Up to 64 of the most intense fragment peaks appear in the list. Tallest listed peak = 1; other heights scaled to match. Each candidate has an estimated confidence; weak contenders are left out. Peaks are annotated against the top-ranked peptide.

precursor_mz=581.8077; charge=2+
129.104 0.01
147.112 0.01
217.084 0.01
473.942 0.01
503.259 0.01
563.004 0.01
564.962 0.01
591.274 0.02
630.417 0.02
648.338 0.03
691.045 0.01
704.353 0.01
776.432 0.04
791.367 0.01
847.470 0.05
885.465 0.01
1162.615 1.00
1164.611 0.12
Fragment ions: 147.112 [y1 +K], 648.338 [y6], 776.432 [y7 +K], 847.470 [y8 +A], 217.084 [b2 +TD], 885.465 [b9], 129.104 [y1-H2O], 1162.615 [precursor]
Top candidate: TDVAKAVEAMK
Probability: 90%
Other candidates: none found
Share of listed intensity explained: 83%
Residues whose order the peaks leave open: T1-D2, A6-A9

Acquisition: The specimen is from Pseudomonas fluorescens. Recorded for this sample: material: cells; medium: BHI broth; time: 24 h growth; extract: whole-cell lysate, tryptic digest. Cleaved with trypsin. Which instrument? TripleTOF 6600.